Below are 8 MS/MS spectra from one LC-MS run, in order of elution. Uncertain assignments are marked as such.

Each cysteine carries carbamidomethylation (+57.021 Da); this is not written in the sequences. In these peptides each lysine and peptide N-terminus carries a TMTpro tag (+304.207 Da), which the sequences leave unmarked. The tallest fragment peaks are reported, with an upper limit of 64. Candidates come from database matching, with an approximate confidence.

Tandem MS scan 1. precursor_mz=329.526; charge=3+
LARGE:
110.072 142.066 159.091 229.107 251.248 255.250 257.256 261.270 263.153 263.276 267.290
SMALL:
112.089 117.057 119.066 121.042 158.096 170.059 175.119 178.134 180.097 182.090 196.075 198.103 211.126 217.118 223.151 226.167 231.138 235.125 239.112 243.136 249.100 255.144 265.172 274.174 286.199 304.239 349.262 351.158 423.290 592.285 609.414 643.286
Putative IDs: unknown

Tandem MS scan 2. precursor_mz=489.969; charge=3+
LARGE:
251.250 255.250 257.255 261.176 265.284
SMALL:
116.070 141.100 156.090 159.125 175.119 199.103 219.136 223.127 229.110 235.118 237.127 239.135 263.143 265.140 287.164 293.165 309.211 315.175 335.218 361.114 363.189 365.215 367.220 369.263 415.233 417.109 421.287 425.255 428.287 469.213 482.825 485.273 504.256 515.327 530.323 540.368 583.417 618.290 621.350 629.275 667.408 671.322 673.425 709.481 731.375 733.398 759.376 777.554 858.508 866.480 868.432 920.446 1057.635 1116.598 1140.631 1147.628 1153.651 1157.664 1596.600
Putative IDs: {"KLNQNSR": "60%"}
Fragment ions:
ion	m/z
y1+	175.119
b1++	369.263
b3++	482.825
y4+	504.256
y5+	618.290
y6+	731.375

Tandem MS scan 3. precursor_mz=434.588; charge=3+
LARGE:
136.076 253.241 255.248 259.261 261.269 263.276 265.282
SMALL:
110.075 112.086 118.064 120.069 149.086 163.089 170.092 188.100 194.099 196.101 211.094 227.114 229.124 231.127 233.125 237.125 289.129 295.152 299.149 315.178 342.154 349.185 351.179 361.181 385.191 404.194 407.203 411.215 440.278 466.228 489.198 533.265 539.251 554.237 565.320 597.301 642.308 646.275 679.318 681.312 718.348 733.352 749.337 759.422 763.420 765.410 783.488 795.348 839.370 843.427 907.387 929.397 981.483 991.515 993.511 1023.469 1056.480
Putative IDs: no peptide assigned

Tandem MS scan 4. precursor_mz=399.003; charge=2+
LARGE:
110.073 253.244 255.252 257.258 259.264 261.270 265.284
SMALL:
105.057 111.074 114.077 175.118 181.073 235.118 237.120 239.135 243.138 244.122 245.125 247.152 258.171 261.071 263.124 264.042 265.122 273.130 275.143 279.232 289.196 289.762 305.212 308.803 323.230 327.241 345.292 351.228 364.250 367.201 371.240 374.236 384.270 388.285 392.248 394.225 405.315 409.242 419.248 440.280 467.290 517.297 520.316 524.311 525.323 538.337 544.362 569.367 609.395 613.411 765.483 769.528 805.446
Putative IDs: no confident match

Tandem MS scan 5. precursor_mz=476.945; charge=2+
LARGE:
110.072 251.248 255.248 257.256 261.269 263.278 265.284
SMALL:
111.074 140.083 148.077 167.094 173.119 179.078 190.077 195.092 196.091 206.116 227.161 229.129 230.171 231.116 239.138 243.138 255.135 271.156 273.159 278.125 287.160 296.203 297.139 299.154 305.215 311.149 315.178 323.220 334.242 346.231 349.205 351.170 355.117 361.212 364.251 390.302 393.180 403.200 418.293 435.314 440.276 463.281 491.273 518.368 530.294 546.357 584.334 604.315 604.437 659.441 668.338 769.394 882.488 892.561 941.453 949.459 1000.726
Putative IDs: no confident match

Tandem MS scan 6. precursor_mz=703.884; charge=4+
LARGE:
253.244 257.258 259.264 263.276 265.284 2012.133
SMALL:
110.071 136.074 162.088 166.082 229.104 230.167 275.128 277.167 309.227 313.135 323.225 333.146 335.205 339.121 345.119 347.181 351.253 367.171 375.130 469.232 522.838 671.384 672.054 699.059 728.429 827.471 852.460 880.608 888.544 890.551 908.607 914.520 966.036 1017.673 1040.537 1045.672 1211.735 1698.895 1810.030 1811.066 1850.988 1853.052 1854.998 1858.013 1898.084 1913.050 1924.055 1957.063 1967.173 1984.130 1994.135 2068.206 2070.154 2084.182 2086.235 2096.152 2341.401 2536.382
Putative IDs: no confident match

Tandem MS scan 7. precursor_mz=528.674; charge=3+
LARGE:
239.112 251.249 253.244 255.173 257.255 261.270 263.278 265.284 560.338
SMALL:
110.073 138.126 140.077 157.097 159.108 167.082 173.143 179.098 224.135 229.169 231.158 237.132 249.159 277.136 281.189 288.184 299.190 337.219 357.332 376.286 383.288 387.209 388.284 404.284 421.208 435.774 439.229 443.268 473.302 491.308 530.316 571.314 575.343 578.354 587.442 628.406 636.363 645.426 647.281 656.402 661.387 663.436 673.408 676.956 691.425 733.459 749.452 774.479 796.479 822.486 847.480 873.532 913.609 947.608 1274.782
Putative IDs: unknown

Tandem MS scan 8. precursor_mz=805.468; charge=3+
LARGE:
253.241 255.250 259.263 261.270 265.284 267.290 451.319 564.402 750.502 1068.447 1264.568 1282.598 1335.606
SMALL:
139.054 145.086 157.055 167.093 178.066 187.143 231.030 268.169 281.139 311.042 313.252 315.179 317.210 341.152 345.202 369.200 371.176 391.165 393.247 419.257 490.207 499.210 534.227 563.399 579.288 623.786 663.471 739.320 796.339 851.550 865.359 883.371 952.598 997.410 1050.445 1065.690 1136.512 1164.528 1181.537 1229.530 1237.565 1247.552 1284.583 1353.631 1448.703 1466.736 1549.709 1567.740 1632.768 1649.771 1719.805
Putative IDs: unknown

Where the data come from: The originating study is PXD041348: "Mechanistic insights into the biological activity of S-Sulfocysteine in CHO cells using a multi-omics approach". The sample originates from Cricetulus griseus. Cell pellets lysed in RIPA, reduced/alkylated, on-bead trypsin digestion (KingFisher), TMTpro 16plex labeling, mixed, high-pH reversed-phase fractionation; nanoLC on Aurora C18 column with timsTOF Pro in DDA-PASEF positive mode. Conditions of this sample: run type: fraction series; strain: CHO-K1 GS; material: cells; extract: tryptic peptides, high pH reversed-phase fraction; fraction: fraction 4. Enzymatic digestion was performed using trypsin. Note that the instrument was timsTOF Pro.